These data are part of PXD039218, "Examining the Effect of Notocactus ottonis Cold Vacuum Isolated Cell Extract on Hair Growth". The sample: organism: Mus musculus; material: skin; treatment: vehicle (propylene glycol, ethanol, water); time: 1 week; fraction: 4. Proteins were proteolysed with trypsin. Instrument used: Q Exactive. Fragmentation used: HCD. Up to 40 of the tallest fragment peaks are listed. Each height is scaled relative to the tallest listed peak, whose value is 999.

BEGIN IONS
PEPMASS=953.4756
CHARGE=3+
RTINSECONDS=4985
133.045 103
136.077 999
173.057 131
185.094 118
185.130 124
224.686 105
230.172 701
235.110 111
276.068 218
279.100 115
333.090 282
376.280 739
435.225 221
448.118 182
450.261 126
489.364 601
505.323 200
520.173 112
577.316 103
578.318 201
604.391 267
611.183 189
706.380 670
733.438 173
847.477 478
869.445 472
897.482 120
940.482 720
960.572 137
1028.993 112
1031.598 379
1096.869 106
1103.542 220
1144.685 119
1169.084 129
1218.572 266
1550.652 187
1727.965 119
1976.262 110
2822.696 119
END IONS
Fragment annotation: 133.045: imm. C(cam), 136.077: imm. Y, 173.057: internal DG, 185.130: internal IA, 230.172: whole tag, 235.110: internal YA, 276.068: internal C[+57.0215]D, 279.100: internal YD, 333.090: internal DGC[+57.0215], 376.280: y(1), 448.118: internal DGC[+57.0215]D, 450.261: b(2), 489.364: y(2), 578.318: b(3), 604.391: y(3), 706.380: b(4), 733.438: y(4), 847.477: y(5), 869.445: b(5), 940.482: b(6), 960.572: y(6), 1031.598: y(7), 1103.542: b(7), 1144.685: y(8), 1218.572: b(8), 1550.652: b(11)
Putative peptide: [+229.1629]-GYQQYAYDGC[+57.0215]DYIALNEDLK[+229.1629] as its M+1 isotope, 0.90
Molecular formula: C122[13C]8H191N27[15N]2O41S | Calculated monoisotopic mass: 2856.3682 Da